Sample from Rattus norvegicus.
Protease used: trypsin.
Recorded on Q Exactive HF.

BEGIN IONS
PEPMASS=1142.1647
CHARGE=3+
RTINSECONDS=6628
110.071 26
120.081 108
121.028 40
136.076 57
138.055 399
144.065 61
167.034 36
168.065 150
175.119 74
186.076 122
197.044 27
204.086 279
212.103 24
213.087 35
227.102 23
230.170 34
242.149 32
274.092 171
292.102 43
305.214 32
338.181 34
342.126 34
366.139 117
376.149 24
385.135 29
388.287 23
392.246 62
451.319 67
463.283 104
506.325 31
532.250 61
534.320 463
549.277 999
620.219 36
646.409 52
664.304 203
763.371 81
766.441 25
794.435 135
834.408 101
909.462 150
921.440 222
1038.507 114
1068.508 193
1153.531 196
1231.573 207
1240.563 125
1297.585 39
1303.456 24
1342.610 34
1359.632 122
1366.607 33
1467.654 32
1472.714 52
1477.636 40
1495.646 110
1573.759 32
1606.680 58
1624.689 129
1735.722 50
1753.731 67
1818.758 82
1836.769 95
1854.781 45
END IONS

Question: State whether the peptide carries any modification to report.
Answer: The answer is yes: a TMTpro tag on the N-terminus and phosphorylation on S11.

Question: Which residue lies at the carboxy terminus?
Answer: R (arginine).

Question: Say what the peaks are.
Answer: 175.12 is y1 +R, 338.18 is y2 +Y, 549.28 is y4 +PN, 664.30 is y5 +D, 763.37 is y6 +V, 834.41 is y7 +A, 921.44 is y8 +S, 1068.51 is y9 +F, 1231.57 is y10 +Y, 1359.63 is y11 +Q, 1472.71 is y12 +L, 1573.76 is y13 +T, 392.25 is b1 +[TMTpro]-S, 463.28 is b2 +A, 534.32 is b3 +A, 794.44 is b5 +PY, 909.46 is b6 +D, 1038.51 is b7 +E, 1153.53 is b8 +D, 1240.56 is b9 +S, 1297.59 is b10 +G, 532.25 is y4-NH3, 1342.61 is y11-NH3, 1366.61 is b11-H3PO4, 1495.65 is b12-H3PO4, 1624.69 is b13-H3PO4, 1753.73 is b14-H3PO4, 1854.78 is b15-H3PO4, 506.33 is a3, 766.44 is a5, 212.10 is int(PN), 213.09 is int(DP), 242.15 is int(LQ), 376.15 is int(PYD), 620.22 is int(PYDED), 120.08 is imm F, 136.08 is imm Y, 305.21 is intact tag

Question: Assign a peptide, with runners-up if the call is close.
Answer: [TMTpro]-SAAPYDEDSGS[Phospho]EEETLQYFSAVDPNYR (confident)

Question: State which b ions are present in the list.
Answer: b1, b2, b3, b5, b6, b7, b8, b9 and b10.